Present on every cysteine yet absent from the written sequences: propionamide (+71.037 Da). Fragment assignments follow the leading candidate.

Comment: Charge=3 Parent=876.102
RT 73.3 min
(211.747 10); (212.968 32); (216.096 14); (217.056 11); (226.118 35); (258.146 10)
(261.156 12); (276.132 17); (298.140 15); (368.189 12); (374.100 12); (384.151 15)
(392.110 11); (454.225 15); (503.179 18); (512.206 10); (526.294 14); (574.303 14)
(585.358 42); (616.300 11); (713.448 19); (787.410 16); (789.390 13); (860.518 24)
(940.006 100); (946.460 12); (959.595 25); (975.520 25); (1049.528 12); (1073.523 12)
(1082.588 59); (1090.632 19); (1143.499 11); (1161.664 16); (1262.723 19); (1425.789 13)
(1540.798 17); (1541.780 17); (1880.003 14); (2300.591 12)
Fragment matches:
* 585.358 = y5
* 713.448 = y6 +K
* 860.518 = y7 +F
* 959.595 = y8 +V
* 1090.632 = y9 +M
* 1161.664 = y10 +A
* 1262.723 = y11 +T
* 1425.789 = y12 +Y
* 1540.798 = y13 +D
* 940.006 = y16++ +PQI
* 975.520 = y17++ +A
* 216.096 = b3 +GGT
* 258.146 = y2-H2O
* 384.151 = b5-NH3
* 512.206 = b6-H2O
* 226.118 = internal PQ
* 454.225 = internal PQID
Suggested sequence: GGTNAEM[+15.9949]APQIDYTAMVFKPIVEK
Est. probability: 99%
Not ruled out: none close
Calculated monoisotopic mass: 2625.2819 Da; Share of listed intensity explained: 53%; Bonds covered: 12 of 23; Source protein: RNA 3'-terminal phosphate cyclase (RTCA, Q2HJ88); Residues: 123-146; Taxon: Bos taurus; Stretches of unproven order: G1-T3, N4-M7, P9-I11, P20-K24

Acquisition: Taxon: Bos taurus. Recorded for this sample: strain: German Holstein; material: kidney cortex and medulla; medium: total mixed ration, 15% crude protein. Digest: trypsin. Acquisition instrument: Q Exactive HF.